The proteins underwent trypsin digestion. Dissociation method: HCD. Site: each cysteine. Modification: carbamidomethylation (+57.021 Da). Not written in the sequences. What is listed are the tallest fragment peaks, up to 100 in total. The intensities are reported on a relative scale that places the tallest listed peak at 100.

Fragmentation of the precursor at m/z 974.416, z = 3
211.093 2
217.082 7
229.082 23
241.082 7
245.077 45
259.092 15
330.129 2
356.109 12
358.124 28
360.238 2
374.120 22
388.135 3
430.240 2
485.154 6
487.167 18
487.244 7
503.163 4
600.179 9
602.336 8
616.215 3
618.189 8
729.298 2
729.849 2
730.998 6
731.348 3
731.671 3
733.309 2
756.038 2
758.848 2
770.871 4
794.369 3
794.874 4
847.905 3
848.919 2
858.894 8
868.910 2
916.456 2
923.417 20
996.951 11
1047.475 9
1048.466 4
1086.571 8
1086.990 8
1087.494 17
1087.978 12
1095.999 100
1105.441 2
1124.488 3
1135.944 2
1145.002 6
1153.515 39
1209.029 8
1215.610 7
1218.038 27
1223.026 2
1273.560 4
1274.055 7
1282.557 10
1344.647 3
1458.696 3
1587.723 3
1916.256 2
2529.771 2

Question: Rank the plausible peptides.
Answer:
1. [Acetyl]-ADEEEDPTFEEENEEIGGGAEGGQGKR | 99%

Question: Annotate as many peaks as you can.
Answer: 1095.999: y21++, 245.077: internal DE, 1153.515: y22++, 358.124: b3, 1218.038: y23++, 229.082: b2, 374.120: internal DEE, 923.417: y18++, 487.167: b4, 1087.494: y21-NH3++, 259.092: internal EE, 356.109: internal DEE-H2O, 996.951: y19++, 1282.557: y24++, 1047.475: y20++, 1086.571: y12, 1086.990: y21-H2O++, 1209.029: y23-H2O++, 858.894: y17++, 602.336: y6, 241.082: internal EE-H2O, 217.082: internal DE-CO, 1274.055: y24-NH3++, 1215.610: y13, 487.244: y11++, 1145.002: y22-NH3++, 794.874: y16++ iso1, 503.163: internal DEEE, 1273.560: y24-H2O++, 1587.723: y16, 616.215: b5, 1458.696: y15, 388.135: internal EEE, 1344.647: y14, 794.369: y16++, 916.456: y10, 729.849: y15++, 733.309: internal PTFEEE, 360.238: y3, 330.129: a3

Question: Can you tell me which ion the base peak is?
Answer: Identity of m/z 1095.999: y21++ - the last 21 residues (PTFEEENEEIGGGAEGGQGKR), charge 2+.

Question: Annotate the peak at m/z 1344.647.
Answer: Ion: y14. m/z: 1344.647. Corresponds to the last 14 residues (EEIGGGAEGGQGKR), charge 1+.

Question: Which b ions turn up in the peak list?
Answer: b2, b3, b4 and b5.